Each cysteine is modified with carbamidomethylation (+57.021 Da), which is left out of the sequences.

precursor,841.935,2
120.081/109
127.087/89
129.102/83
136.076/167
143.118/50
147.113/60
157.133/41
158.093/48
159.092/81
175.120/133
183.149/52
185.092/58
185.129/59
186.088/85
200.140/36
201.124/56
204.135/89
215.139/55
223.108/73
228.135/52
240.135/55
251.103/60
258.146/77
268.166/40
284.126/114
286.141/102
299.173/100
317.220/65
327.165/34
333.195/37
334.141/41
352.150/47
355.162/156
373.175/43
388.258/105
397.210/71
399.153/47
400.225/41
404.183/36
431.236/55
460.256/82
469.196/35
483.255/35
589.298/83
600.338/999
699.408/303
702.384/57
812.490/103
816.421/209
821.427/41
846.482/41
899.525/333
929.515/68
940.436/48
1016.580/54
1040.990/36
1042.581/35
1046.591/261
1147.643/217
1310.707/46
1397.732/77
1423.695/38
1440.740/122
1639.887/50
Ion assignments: 600.338: y6+, 899.525: y9+, 699.408: y7+, 1046.591: y10+, 1147.643: y11+, 136.076: imm. Y, 355.162: b4-H2O+, 284.126: int PN(deam)A, 120.081: imm. F, 388.258: y4+, 812.490: y8+, 286.141: b3+, 204.135: y2+, 129.102: y1-H2O+, 1397.732: y13+, 258.146: a3+, 223.108: int SY-CO, 397.210: int PN(deam)AL, 317.220: y3+, 251.103: int SY, 147.113: y1+, 185.129: int AL, 201.124: int IS, 352.150: int SYT, 1310.707: y12+, 373.175: b4+, 334.141: int SYT-H2O, 157.133: int AL-CO
Rank 1: DGISYTFSIVPN(deam)ALGK
Chance of being right: 0.98
Not ruled out: none
Matched intensity: 64% | Bond coverage: 12 of 15 | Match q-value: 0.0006 | Observed mass: 1681.855 Da

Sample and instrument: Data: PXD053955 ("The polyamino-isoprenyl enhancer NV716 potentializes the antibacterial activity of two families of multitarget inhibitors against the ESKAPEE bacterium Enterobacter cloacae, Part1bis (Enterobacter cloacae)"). In terms of species, the sample is from Enterobacter cloacae. Sample details: strain: ATCC 23355; material: cell lysate; extract: streptavidin enrichment of click-labelled proteins. The peptides come from proteins digested with trypsin. The instrument in this experiment was Q Exactive Plus. The peak lists were processed by MaxQuant, which moves fragments of known charge to their 1+ m/z.